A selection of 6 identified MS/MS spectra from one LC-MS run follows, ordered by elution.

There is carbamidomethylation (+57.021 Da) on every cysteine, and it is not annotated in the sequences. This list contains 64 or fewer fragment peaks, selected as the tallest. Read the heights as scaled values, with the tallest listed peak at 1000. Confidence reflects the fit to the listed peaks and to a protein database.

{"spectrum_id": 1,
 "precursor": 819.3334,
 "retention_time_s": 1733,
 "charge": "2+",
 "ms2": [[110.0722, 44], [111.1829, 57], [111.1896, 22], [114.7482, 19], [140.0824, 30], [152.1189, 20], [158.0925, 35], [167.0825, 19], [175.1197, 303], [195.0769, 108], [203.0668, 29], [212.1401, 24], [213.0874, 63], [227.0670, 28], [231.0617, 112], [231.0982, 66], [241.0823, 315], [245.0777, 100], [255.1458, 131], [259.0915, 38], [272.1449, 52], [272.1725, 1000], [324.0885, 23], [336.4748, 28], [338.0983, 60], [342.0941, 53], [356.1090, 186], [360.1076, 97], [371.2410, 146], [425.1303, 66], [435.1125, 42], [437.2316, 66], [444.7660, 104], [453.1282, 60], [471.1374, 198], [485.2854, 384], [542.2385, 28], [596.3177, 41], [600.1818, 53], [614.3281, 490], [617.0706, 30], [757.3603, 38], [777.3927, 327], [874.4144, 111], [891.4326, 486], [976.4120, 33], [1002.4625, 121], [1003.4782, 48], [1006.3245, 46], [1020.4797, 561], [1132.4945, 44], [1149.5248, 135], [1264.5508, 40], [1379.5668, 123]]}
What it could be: {"EEDDEENYENVPR": 0.99}
Modifications: none
Chemical formula: C66H96N18O31
Share of listed intensity explained: 84%
Protein: Fc receptor-like protein 3 (FCRL3, Q96P31)
Measured neutral mass: 1636.652 Da
Matched peaks:
158.09 y1-17
175.12 y1
203.07 DD-28 internal
227.07 ED-18 internal
231.06 DD internal
231.10 a2
241.08 b2-18
245.08 ED internal
255.15 y2-17
259.09 b2
272.17 y2
342.09 EDD-18 internal
356.11 b3-18
360.11 EDD internal
371.24 y3
471.14 b4-18
485.29 y4
596.32 y5-18
600.18 b5-18
614.33 y5
777.39 y6
874.41 y7-17
891.43 y7
1002.46 y8-18
1006.32 b8-18
1020.48 y8
1132.49 y9-17
1149.52 y9
1264.55 y10
1379.57 y11

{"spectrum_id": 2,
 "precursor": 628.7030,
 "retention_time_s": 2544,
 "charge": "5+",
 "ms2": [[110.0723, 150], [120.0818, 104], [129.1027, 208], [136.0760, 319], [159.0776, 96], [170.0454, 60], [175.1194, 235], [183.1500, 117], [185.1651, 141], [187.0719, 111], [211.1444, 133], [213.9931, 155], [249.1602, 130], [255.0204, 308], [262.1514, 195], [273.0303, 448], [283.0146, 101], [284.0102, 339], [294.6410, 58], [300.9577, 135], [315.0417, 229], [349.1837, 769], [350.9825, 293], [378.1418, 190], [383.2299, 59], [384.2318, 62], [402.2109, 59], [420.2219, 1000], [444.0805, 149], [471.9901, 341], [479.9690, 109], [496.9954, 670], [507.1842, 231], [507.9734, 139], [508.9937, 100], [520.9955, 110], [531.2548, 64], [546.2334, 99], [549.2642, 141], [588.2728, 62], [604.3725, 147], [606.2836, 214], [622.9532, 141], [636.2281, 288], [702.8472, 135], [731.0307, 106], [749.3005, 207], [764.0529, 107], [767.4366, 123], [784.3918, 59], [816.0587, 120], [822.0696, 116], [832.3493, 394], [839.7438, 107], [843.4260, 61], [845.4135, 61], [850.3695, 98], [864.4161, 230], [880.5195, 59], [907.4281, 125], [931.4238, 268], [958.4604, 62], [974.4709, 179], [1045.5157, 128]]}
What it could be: {"(-17.03)-QEHEELTVLYSELKKTHPDDSAGEASSR": 0.90}
Modifications: cyclisation to pyroglutamate on the N-terminus
Chemical formula: C133H207N37O51
Share of listed intensity explained: 47%
Protein: Fc receptor-like protein 3 (FCRL3, Q96P31)
Measured neutral mass: 3138.479 Da
Matched peaks:
110.07 H immonium
136.08 Y immonium
159.08 SA internal
175.12 y1
187.07 GE internal
262.15 y2
294.64 y6-18(2+)
349.18 y3
378.14 b3
402.21 y4-18
420.22 y4
507.18 b4
531.25 y5-18
546.23 y11(2+)
549.26 y5
588.27 y6-18
606.28 y6
636.23 b5
731.03 y20(3+)
764.05 y21(3+)
832.35 b7-18
845.41 b22(3+)
850.37 b7
864.42 b23(3+)
907.43 b24(3+)
931.42 b8-18

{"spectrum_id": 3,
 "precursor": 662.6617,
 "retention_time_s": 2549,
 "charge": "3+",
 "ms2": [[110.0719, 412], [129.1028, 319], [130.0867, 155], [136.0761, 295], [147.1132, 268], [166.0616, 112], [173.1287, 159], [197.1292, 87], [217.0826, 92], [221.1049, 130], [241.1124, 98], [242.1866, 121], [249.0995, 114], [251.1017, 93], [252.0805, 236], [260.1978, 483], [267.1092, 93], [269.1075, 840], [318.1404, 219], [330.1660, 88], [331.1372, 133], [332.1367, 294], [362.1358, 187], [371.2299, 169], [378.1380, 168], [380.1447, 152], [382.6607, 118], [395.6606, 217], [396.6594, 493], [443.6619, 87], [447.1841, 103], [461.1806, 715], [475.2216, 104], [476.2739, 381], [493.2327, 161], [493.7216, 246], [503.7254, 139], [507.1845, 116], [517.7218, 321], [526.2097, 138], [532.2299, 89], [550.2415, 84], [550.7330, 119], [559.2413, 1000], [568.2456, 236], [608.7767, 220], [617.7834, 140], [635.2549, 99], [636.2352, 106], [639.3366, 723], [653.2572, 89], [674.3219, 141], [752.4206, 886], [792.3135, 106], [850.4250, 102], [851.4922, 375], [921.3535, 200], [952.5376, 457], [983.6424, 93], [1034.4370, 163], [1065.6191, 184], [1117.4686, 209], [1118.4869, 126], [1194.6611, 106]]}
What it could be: {"MHQEHEELTVLYSELK": 0.99}
Modifications: none
Chemical formula: C87H136N22O29S
Share of listed intensity explained: 78%
Protein: Fc receptor-like protein 3 (FCRL3, Q96P31)
Measured neutral mass: 1984.963 Da
Matched peaks:
110.07 H immonium
129.10 y1-18
130.09 y1-17
136.08 Y immonium
147.11 y1
217.08 SE internal
241.11 a2
242.19 y2-18
249.10 EH-18 internal
251.10 YS internal
260.20 y2
267.11 EH internal
269.11 b2
330.17 SEL internal
332.14 b5(2+)
371.23 y3-18
380.14 b3-17
396.66 b6(2+)
461.18 b7(2+)
476.27 y4
493.23 LYSE internal
517.72 b8(2+)
526.21 b4
532.23 HQEH internal
559.24 b9-18(2+)
568.25 b9(2+)
608.78 b10-18(2+)
617.78 b10(2+)
639.34 y5
674.32 b11(2+)
752.42 y6
792.31 b6
850.43 y14-18(2+)
851.49 y7
921.35 b7
952.54 y8
1034.44 b8
1065.62 y9
1117.47 b9-18
1194.66 y10

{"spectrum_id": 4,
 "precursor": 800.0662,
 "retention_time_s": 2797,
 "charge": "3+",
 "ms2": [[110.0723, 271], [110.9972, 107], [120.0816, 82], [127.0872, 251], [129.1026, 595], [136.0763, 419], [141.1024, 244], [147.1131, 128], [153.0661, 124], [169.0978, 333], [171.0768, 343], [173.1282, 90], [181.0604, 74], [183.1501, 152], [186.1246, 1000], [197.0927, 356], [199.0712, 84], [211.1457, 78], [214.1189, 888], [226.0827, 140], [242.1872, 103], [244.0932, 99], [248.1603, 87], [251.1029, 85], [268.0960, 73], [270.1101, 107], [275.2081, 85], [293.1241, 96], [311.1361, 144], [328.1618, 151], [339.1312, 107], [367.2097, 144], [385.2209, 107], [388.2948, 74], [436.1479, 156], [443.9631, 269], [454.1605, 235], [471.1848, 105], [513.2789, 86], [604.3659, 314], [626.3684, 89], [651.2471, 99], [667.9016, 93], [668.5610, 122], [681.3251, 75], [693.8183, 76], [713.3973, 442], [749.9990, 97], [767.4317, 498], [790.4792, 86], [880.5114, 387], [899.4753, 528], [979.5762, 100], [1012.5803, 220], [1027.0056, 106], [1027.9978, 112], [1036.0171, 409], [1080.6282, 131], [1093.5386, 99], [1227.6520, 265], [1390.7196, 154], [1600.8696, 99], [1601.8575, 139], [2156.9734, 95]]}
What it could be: {"NVNPGDSNPIYSQIWSIQHTK": 0.99}
Modifications: none
Chemical formula: C106H160N30O34
Share of listed intensity explained: 53%
Protein: Fc receptor-like protein 3 (FCRL3, Q96P31)
Measured neutral mass: 2397.177 Da
Matched peaks:
110.07 H immonium
129.10 y1-18
136.08 Y immonium
147.11 y1
183.15 PI-28 internal
186.12 a2
197.09 b2-17
211.15 PI internal
214.12 b2
248.16 y2
251.10 YS internal
270.11 PGD internal
311.14 b3-17
328.16 b3
367.21 y3-18
385.22 y3
471.18 PGDSN internal
513.28 y4
626.37 y5
713.40 y6
899.48 y7
1027.01 y18-18(2+)
1036.02 y18(2+)
1227.65 y10
1390.72 y11

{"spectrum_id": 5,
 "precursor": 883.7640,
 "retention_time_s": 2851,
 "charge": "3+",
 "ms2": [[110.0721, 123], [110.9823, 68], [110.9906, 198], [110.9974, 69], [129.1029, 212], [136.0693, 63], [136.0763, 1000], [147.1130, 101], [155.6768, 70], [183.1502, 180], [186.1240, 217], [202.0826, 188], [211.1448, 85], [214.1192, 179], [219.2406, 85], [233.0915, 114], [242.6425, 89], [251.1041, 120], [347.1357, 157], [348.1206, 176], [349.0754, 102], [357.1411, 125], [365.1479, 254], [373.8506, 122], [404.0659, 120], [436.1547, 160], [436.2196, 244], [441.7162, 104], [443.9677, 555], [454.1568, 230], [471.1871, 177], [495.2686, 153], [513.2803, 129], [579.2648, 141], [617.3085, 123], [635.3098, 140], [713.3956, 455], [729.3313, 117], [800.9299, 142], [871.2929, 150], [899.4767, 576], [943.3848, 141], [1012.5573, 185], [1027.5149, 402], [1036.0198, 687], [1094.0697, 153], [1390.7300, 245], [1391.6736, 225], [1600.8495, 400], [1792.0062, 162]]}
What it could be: {"YSNVNPGDSNPIYSQIWSIQHTK at M+1": 0.85}
Modifications: none
Chemical formula: C118H174N32O38
Share of listed intensity explained: 65%
Protein: Fc receptor-like protein 3 (FCRL3, Q96P31)
Measured neutral mass: 2648.270 Da (M+1 peak)
Matched peaks:
110.07 H immonium
129.10 y1-18
136.08 Y immonium
147.11 y1
183.15 PI-28 internal
186.12 NV-28 internal
202.08 SN internal
211.14 PI internal
214.12 NV internal
233.09 b2-18
251.10 b2
347.14 b3-18
348.12 b3-17
357.14 PGDS internal
365.15 b3
471.19 PGDSN internal
495.27 y4-18
513.28 y4
713.40 y6
800.93 y13(2+)
899.48 y7
1012.56 y8
1027.51 y18-17(2+)
1036.02 y18(2+)
1390.73 y11
1600.85 y13

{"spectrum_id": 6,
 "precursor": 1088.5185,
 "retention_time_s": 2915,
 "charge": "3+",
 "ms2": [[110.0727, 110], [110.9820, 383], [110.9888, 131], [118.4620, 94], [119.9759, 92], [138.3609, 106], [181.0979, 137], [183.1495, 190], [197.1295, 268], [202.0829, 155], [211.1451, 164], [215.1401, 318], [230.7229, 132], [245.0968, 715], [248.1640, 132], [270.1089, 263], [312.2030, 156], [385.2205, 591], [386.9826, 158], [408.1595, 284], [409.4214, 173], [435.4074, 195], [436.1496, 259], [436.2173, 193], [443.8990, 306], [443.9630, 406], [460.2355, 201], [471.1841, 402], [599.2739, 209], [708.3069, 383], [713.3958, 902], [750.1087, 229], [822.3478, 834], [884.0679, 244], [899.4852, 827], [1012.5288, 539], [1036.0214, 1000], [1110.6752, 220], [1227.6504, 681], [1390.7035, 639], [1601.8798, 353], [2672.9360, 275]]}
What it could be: {"ELEPM(+15.99)YSNVNPGDSNPIYSQIWSIQHTK": 0.90}
Modifications: oxidation on M5
Chemical formula: C144H215N37O48S
Share of listed intensity explained: 46%
Protein: Fc receptor-like protein 3 (FCRL3, Q96P31)
Measured neutral mass: 3262.534 Da
Matched peaks:
110.07 H immonium
215.14 a2
248.16 y2
270.11 PGD internal
385.22 y3
408.16 PM(+15.99)Y internal
471.18 PGDSN internal
708.31 PM(+15.99)YSNV internal
713.40 y6
899.49 y7
1036.02 y18(2+)
1227.65 y10
1390.70 y11

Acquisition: Sample from Homo sapiens. Fragmentation | HCD.